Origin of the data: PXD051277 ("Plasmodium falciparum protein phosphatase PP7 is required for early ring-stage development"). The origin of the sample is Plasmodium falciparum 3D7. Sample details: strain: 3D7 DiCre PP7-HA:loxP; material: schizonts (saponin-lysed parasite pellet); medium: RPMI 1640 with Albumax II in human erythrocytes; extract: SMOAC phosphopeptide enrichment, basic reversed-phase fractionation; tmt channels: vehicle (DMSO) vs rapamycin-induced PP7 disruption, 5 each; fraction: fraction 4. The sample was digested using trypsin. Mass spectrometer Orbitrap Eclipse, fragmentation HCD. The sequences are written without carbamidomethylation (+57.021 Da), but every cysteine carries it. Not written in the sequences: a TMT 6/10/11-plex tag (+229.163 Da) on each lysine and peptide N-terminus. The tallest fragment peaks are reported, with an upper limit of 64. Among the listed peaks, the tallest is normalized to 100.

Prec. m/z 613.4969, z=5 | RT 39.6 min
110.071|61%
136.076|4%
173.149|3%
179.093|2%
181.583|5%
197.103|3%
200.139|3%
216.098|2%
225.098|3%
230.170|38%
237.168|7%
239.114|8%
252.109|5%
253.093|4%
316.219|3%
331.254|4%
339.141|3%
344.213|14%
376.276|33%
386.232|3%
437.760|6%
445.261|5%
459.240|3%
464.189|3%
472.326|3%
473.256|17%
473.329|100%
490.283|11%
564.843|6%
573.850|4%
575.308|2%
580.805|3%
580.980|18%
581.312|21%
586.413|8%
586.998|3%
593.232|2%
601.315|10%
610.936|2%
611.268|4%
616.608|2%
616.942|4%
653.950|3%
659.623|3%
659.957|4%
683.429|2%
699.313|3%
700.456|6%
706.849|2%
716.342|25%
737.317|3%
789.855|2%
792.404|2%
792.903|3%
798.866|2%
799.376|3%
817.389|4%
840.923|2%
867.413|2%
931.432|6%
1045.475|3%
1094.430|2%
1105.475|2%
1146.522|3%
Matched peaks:
- imm H, 110.071
- imm Y, 136.076
- internal SH-CO, 197.103
- internal TN, 216.098
- internal SH, 225.098
- tag ion, 230.170
- y2^2, 237.168
- internal TH, 239.114
- internal NH, 252.109
- internal HD, 253.093
- a1, 316.219
- internal SHN, 339.141
- b1, 344.213
- y1, 376.276
- a2, 445.261
- internal PNHD, 464.189
- b2, 473.256
- y2, 473.329
- y3, 586.413
- internal PNHDE, 593.232
- b3, 601.315
- b14^3, 616.608
- b14^3 isotope, 616.942
- b15^3, 659.623
- b15^3 isotope, 659.957
- y4-NH3, 683.429
- b4-NH3, 699.313
- y4, 700.456
- b4, 716.342
- b12-NH3^2, 789.855
- b5-H2O, 799.376
- b5, 817.389
- b6, 931.432
- b7, 1045.475
- b17-NH3^2, 1105.475
- b8, 1146.522
Best hit: NEQDTNNTHTPNHDEYSHNLPK
Certainty: confident, 99%
Modified residues: only the fixed ones; Theoretical neutral mass: 3062.4484 Da; Error: -0.1 ppm; Intensity explained: 76%; Backbone bonds with an ion: 14 of 21; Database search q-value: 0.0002; Organism: Plasmodium falciparum